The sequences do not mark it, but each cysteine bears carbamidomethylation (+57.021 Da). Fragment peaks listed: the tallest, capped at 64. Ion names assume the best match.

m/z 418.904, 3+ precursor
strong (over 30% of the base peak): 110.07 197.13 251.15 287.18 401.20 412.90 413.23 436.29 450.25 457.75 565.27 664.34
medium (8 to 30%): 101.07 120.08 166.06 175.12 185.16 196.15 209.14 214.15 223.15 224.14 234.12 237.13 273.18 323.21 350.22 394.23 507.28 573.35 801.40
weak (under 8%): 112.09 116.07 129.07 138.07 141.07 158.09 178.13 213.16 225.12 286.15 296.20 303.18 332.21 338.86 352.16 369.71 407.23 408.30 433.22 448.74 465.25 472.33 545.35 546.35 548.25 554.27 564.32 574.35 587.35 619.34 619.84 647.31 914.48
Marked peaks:
m/z 175.12: y1 +R
m/z 303.18: y2 +Q
m/z 450.25: y3 +F
m/z 565.27: y4 +D
m/z 664.34: y5 +V
m/z 801.40: y6 +H
m/z 401.20: y6++
m/z 914.48: y7 +L
m/z 457.75: y7++
m/z 507.28: y8++ +V
m/z 158.09: y1-NH3
m/z 286.15: y2-NH3
m/z 433.22: y3-NH3
m/z 548.25: y4-NH3
m/z 647.31: y5-NH3
m/z 448.74: y7-H2O++
m/z 224.14: b2-H2O
m/z 225.12: b2-NH3
m/z 323.21: b3-H2O
m/z 436.29: b4-H2O
m/z 573.35: b5-H2O
m/z 287.18: b5-H2O++
m/z 394.23: b7-H2O++
m/z 101.07: a1
m/z 214.15: a2
m/z 412.90: precursor-H2O+++
m/z 185.16: internal-LV-CO
m/z 209.14: internal-HV-CO
m/z 213.16: internal-LV
m/z 223.15: internal-LH-CO
m/z 237.13: internal-HV
m/z 251.15: internal-LH
m/z 350.22: internal-VLH
m/z 352.16: internal-HVD
m/z 465.25: internal-LHVD
m/z 110.07: immonium H
m/z 112.09: immonium R-NH3
m/z 120.08: immonium F
m/z 413.23: precursor-H2O+++ isotope
Suggested sequence: QLVLHVDFQR
Posterior probability: 99%
PTMs: none; Monoisotopic mass: 1253.6881 Da; Matched intensity: 83%; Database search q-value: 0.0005; Protein match: Large ribosomal subunit protein bL25 (rplY, Q2T1B8); Protein's organism: Burkholderia thailandensis; Neutral mass: 1253.690 Da; Order taken from the database: Q1-L2

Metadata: The study's record names Homo sapiens and Burkholderia thailandensis. Recorded for this sample: extract: total lysate (input); fraction: gel band 9. Proteolysis: trypsin. The peptides were measured on Q Exactive.